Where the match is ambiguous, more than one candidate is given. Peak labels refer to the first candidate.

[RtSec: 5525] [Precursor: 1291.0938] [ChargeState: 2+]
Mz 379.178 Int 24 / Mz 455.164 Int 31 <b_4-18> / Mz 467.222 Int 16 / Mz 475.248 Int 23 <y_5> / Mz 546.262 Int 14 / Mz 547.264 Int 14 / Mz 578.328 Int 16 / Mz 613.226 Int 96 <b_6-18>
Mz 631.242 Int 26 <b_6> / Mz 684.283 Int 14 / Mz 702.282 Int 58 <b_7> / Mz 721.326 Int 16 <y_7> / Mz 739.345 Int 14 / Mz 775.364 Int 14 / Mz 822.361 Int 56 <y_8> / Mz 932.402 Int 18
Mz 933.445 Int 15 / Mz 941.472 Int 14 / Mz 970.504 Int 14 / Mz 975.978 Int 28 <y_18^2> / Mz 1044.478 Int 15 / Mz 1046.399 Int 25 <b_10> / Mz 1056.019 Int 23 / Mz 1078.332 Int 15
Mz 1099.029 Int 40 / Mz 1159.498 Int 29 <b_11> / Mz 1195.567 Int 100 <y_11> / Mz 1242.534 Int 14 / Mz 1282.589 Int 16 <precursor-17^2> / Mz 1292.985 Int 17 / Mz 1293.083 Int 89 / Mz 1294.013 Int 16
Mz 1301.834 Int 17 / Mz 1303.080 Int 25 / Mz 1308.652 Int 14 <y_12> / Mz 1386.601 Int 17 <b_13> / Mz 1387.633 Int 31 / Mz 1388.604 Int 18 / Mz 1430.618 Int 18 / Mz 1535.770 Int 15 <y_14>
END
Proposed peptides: {"C(+39.99)ELSSAAQTDINLPYLTMDASGP(+15.99)K": 0.30, "C(+39.99)ELSSAAQTDINLPYLTM(+15.99)DASGPK": 0.10, "none of these": 0.60}
These differ only in where the modification sits.

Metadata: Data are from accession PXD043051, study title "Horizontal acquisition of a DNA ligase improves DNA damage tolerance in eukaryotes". Material from Adineta vaga was analysed. Sample details: material: whole animal soluble protein extract. Proteins were subjected to digestion with trypsin. MS used: timsTOF Pro.